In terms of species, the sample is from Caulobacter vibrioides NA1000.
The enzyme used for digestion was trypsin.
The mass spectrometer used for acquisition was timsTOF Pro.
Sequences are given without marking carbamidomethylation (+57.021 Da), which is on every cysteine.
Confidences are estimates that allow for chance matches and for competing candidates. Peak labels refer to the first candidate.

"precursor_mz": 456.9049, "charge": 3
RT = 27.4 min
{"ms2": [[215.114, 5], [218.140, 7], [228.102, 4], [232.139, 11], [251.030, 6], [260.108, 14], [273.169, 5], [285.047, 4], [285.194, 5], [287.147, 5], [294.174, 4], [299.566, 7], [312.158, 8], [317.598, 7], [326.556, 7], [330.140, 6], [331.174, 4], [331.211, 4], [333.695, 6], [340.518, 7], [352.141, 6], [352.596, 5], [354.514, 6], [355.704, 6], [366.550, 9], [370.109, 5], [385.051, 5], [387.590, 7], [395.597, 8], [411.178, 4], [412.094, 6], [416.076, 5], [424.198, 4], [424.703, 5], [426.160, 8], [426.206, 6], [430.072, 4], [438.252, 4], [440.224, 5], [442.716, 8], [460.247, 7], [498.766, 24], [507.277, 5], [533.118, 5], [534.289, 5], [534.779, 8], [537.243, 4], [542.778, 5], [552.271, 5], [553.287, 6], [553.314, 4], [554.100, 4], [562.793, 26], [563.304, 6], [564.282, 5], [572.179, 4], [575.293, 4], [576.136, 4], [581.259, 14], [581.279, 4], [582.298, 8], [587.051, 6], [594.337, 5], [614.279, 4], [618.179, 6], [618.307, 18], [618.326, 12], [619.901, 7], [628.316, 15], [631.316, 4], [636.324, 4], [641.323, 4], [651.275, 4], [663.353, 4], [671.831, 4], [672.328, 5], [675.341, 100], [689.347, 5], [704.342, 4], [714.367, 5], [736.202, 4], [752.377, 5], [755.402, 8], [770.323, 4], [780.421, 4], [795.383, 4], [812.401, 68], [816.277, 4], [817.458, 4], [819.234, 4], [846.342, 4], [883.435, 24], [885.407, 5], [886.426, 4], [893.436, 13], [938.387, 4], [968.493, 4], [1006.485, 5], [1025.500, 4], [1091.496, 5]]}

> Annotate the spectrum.
215.114: y2-NH3
232.139: y2
260.108: internal MGA
330.140: y3-NH3
460.247: y4
498.766: y10++
534.289: y11++
562.793: y12++
618.326: y6
628.316: y13++
675.341: y7
795.383: y8-NH3
812.401: y8
883.435: y9

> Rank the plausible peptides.
LMGALAHGGTLDGR, very high, 99%

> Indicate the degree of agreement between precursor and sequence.
The calculated m/z comes out at 456.9066, for an error of -3.7 ppm.